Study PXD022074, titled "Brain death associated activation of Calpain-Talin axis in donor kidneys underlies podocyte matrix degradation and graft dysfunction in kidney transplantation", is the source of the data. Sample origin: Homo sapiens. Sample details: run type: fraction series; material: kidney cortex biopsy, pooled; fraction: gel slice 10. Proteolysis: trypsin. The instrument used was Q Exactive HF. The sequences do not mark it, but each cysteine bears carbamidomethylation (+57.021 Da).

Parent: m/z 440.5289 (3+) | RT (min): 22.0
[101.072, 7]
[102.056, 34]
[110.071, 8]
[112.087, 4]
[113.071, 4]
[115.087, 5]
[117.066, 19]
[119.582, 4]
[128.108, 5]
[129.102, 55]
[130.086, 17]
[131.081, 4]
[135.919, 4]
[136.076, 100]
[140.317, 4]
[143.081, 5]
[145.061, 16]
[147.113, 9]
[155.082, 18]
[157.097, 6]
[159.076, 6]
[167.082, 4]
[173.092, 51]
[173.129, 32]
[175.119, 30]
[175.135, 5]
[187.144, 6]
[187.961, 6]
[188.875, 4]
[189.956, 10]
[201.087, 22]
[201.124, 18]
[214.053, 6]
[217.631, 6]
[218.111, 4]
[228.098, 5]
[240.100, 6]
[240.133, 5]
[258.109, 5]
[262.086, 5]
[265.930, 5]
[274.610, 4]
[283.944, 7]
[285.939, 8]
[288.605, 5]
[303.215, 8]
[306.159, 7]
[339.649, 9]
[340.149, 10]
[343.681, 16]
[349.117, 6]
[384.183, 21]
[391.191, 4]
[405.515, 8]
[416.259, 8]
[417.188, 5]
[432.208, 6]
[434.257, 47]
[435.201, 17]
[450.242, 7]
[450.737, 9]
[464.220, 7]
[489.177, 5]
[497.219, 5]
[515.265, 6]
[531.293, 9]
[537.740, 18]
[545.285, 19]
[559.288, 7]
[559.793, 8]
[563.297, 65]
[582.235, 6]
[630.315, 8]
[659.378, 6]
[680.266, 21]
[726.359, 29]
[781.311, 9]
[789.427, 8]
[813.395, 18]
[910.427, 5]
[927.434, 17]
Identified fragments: y1 at 147.113 | y2 at 303.215 | y3 at 434.257 | y3^2 at 217.631 | y4 at 563.297 | y5 at 726.359 | y6 at 813.395 | y7 at 927.434 | y7^2 at 464.220 | y8^2 at 537.740 | b2 at 145.061 | y1-H2O at 129.102 | y1-NH3 at 130.086 | y4-H2O at 545.285 | b3-H2O at 228.098 | b5-H2O at 489.177 | a2 at 117.066 | a3 at 218.111 | M[+15.9949]NS internal at 349.117 | EMR internal at 417.188 | immonium E at 102.056 | immonium R-NH3 at 112.087 | immonium Y at 136.076
Best candidate: SGTM[+15.9949]NSYEMRK
Conf.: 99%
Formula: C52H86N16O20S2
Calculated monoisotopic mass: 1318.5646 Da
Intensity explained: 48%
Backbone bonds with an ion: 9 of 10
Protein match: Calpain-2 catalytic subunit (CAPN2, P17655)
Neutral mass: 1318.565 Da